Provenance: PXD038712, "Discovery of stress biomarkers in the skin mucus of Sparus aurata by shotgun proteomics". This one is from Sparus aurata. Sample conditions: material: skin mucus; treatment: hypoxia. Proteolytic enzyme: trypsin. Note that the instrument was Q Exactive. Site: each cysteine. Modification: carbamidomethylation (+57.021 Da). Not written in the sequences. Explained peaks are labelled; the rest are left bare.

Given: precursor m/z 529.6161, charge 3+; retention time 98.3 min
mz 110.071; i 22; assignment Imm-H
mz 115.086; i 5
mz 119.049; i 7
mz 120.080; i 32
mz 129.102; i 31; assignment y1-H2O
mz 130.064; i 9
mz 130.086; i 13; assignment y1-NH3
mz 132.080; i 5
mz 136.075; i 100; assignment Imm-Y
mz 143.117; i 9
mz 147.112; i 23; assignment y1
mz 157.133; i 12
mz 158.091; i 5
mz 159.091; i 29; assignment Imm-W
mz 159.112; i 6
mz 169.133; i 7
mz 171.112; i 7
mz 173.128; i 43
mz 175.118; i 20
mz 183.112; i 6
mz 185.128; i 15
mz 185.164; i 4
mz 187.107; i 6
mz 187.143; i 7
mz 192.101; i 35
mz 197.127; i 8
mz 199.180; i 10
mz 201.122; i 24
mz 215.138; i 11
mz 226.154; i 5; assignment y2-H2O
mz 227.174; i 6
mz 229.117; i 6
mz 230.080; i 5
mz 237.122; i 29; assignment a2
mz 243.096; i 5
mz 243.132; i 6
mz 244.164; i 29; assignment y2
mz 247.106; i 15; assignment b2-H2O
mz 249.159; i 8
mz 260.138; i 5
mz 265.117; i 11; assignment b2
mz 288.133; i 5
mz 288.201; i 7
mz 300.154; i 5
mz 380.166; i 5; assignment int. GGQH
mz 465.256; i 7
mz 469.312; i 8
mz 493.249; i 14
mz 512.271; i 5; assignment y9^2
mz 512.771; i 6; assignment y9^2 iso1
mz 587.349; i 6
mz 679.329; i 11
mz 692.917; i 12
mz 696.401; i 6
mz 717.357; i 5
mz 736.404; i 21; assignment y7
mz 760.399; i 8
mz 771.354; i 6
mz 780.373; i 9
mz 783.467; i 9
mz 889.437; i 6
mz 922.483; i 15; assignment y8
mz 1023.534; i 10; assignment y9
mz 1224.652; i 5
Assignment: YTVSITWGGQHIPK
Estimated probability: 0.90
Modified residues: none
Precursor mass error: +0.8 ppm
Bonds covered: 6 of 13
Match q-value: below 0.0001
Protein: Filamin B (FLNB, A0A671XTP3)
Residues: 536-549
Order taken from the database: Y1-T2, V3-I5, G8-I12